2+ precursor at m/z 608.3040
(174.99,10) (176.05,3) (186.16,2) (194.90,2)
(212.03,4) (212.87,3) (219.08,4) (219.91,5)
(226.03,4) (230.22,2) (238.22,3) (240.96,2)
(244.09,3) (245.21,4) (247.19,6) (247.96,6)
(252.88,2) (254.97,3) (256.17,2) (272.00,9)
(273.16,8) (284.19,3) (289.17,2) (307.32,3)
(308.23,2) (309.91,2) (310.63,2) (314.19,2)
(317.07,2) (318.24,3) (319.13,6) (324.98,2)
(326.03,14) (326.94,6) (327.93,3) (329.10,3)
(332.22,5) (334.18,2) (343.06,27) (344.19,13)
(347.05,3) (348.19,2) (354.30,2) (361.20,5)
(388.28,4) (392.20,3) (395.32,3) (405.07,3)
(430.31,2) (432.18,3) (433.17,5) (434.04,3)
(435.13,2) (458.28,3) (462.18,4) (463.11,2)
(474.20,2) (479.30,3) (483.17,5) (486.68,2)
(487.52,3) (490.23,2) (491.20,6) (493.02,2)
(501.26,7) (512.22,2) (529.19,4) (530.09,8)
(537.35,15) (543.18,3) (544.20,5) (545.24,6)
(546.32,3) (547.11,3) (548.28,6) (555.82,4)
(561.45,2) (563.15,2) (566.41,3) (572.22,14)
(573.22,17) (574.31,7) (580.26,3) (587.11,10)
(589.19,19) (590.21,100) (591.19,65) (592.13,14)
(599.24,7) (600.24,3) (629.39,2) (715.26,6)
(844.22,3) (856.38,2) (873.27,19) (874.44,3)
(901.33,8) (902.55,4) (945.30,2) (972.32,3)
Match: AATAGEKEDAPR
Probability correct: 0.99
Molecular formula: C49H82N16O20 | Calculated monoisotopic mass: 1214.5891 Da | Precursor error: +3.5 ppm | Share of listed intensity explained: 24% | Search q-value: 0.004 | Source protein: RNA chaperone ProQ (proQ, P45577) | Taxon: Escherichia coli
Peak identities:
| m/z | ion |
|---|---|
| 174.99 | y1 |
| 272.00 | y2 |
| 343.06 | y3 |
| 587.11 | y5 |
| 715.26 | y6 |
| 844.22 | y7 |
| 901.33 | y8 |
| 972.32 | y9 |
| 537.35 | y10++ |
| 573.22 | y11++ |
| 244.09 | b3 |
| 873.27 | b9 |
| 326.03 | y3-NH3 |
| 226.03 | b3-H2O |
| 483.17 | b6-H2O |
| 874.44 | b9 M+1 |

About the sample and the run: The sample material stems from Escherichia coli. Experimental condition: material: cells. Proteolysis was carried out with trypsin. Mass spectrometer: LTQ Orbitrap Elite. Fragmentation method: CID. Fragments were measured at unit resolution, so match them within 0.5 m/z.